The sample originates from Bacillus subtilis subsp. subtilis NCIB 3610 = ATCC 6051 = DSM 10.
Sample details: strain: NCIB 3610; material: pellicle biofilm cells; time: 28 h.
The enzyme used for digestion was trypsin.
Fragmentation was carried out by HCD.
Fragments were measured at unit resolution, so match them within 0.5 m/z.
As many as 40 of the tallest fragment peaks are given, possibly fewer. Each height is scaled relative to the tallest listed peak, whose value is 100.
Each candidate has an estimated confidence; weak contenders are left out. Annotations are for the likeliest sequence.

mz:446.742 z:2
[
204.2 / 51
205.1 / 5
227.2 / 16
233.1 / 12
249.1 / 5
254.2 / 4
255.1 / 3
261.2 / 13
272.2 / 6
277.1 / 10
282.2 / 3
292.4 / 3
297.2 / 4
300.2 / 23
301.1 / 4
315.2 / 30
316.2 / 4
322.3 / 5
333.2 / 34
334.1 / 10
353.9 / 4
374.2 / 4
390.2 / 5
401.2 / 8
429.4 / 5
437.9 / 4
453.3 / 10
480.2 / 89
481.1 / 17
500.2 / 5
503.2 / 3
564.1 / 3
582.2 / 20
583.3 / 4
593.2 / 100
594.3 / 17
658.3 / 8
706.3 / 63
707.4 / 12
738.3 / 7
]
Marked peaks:
| m/z | ion |
|---|---|
| 204.2 | y2 |
| 272.2 | a3 |
| 282.2 | b3-H2O |
| 297.2 | y5++ |
| 300.2 | b3 |
| 315.2 | y3-H2O |
| 333.2 | y3 |
| 353.9 | y6++ |
| 480.2 | y4 |
| 481.1 | y4 isotope |
| 593.2 | y5 |
| 594.3 | y5 isotope |
| 706.3 | y6 |
| 707.4 | y6 isotope |
What it could be:
1. GEILFEGK (prob. 0.99)
Mods: none
Monoisotopic mass: 891.4702 Da
Matched intensity: 72%
Backbone bonds with an ion: 5 of 7
Source protein: Oligopeptide transport ATP-binding protein OppD (oppD, P24136)
Protein's organism: Bacillus subtilis
Residues whose order the peaks leave open: G1-E2, G7-K8